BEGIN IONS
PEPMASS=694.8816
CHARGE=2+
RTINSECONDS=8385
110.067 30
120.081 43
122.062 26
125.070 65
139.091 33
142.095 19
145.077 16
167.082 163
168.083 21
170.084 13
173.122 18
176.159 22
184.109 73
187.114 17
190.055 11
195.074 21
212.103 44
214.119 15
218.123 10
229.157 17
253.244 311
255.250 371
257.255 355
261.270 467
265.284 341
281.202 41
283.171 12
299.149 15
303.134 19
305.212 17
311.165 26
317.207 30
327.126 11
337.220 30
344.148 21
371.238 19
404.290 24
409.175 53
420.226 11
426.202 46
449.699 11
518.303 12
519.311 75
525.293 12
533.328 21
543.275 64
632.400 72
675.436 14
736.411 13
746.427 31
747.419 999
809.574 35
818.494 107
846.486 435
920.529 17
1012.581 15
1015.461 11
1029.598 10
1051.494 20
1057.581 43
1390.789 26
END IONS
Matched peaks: 305.212 = whole tag | 519.311 = b2 | 543.275 = y5 | 632.400 = b3 | 747.419 = b4 | 818.494 = a5 | 846.486 = b5 | 1057.581 = b7
Assignment: (+304.21)-VDIDVPNVDV
Probability: 99%
Competing matches: none found
Modifications: a TMTpro tag on the N-terminus
Formula: C55[13C]7H102N12[15N]2O21
Calculated mass: 1387.7520 Da
Intensity explained: 37%
Bond coverage: 5 of 9
Measured neutral mass: 1387.749 Da
Cleavage: one end was not made by the enzyme
Residues the ladder does not order: V1-D2, P6-N7, V8-V10

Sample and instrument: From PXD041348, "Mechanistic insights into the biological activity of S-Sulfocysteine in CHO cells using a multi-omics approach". Sampled organism(s): Cricetulus griseus. Sample details: run type: fraction series; strain: CHO-K1 GS; material: cells; extract: tryptic peptides, high pH reversed-phase fraction; fraction: fraction 1. The peptides result from digestion with trypsin. Measurements were performed with timsTOF Pro as the instrument.